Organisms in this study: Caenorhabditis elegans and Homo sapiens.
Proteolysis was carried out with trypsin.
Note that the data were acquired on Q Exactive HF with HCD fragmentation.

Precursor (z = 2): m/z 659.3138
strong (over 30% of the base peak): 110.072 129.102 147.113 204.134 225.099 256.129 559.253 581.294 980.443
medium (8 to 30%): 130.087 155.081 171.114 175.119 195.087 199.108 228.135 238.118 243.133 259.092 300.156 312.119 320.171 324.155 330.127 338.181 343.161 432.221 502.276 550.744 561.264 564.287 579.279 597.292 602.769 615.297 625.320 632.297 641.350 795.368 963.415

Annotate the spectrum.
y1	147.113
y2	204.134
y4	432.221
y5	561.264
y6	632.297
y7	795.368
y9	980.443
y10++	559.253
y11++	602.769
b3	338.181
y1-H2O	129.102
y1-NH3	130.087
y9-NH3	963.415
y10-NH3++	550.744
b3-H2O	320.171
internal HG	195.087
internal SH	225.099
immonium H	110.072

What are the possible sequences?
ISHGQYAENNGK (prob. 99%)

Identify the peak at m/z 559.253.
Assignment for m/z 559.253: y10++, i.e. the last 10 residues (HGQYAENNGK), charge 2+.

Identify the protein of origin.
Chitinase-like protein C25A8.4 (cht-3, Q18143, Caenorhabditis elegans), residues 264 to 275.

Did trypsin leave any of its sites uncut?
Count: 0.

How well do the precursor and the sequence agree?
Theoretical m/z = 659.3127, thus error = +1.6 ppm.